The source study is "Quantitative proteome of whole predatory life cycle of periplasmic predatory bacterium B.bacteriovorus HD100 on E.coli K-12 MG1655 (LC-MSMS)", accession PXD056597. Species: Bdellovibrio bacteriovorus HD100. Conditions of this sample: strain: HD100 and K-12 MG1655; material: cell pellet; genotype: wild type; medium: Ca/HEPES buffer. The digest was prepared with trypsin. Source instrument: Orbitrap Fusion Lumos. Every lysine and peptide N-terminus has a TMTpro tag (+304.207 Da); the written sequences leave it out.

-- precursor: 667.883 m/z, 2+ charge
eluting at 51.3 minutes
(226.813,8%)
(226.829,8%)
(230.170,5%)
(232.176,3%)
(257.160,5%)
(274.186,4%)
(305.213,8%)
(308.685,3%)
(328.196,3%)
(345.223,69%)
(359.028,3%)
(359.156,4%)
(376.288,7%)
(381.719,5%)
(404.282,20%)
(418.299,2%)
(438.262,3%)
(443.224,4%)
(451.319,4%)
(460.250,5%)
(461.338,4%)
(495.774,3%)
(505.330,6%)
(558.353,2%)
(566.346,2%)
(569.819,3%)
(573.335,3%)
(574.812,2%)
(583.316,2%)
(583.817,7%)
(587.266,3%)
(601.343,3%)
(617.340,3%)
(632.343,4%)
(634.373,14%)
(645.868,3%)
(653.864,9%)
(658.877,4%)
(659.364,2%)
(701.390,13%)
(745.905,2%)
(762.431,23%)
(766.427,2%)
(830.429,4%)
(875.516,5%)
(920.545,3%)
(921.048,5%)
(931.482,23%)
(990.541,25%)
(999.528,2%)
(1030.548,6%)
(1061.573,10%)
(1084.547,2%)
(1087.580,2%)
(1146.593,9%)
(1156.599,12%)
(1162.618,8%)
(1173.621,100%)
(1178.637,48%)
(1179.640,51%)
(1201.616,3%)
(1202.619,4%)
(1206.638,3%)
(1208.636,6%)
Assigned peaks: y2 at 274.186 | y3 at 345.223 | y4 at 460.250 | y5 at 573.335 | y6 at 701.390 | y7 at 830.429 | y8 at 931.482 | b1 at 404.282 | b2 at 505.330 | b3 at 634.373 | b4 at 762.431 | b5 at 875.516 | b6 at 990.541 | b7 at 1061.573 | y2-NH3 at 257.160 | y3-NH3 at 328.196 | y4-NH3 at 443.224 | a1 at 376.288 | precursor-H2O++ at 658.877 | precursor-NH3++ at 659.364 | TEQ internal at 359.156 | cleaved tag at 305.213
Top hit: VTEQIDAVR, 0.99
Modified residues: only the fixed ones | Share of listed intensity explained: 42% | Source protein: ABC-type organic solvent resistance transporter, permease protein (Bd3805, Q6MGW4) | Stretches of unproven order: V8-R9